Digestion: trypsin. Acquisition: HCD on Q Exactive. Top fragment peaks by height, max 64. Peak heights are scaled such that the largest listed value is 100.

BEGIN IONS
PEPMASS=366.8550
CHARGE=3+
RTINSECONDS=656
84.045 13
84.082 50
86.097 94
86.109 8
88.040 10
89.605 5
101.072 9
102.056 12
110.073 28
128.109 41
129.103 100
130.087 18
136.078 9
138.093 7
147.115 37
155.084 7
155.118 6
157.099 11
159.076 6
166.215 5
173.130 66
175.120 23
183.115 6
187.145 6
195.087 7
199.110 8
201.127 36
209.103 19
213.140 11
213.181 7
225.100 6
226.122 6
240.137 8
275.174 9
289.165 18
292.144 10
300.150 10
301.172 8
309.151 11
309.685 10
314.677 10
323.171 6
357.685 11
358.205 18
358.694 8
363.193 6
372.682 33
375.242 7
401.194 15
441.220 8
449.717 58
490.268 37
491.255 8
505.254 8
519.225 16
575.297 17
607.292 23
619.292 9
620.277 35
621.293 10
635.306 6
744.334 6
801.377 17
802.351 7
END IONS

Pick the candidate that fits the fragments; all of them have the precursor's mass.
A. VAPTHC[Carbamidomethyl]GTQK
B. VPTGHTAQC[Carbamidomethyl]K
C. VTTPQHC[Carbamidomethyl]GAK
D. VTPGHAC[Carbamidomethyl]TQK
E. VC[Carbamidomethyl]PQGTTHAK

D
Per candidate, the matched b and y ions number 2 for A, 6 for B, 4 for C, 8 for D and 2 for E.

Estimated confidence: confident, 99%
Assignments: 84.045: Q-17 immonium | 84.082: K-17 immonium | 101.072: Q immonium | 110.073: H immonium | 129.103: y1-18 | 130.087: y1-17 | 138.093: y2^2+ | 147.115: y1 | 173.130: a2 | 183.115: b2-18 | 201.127: b2 | 275.174: y2 | 292.144: internal PGH | 300.150: y8^3+ | 358.205: y3-18 | 372.682: y6^2+ | 401.194: y7^2+ | 449.717: y8^2+ | 519.225: y4-17 | 607.292: y5 | 801.377: y7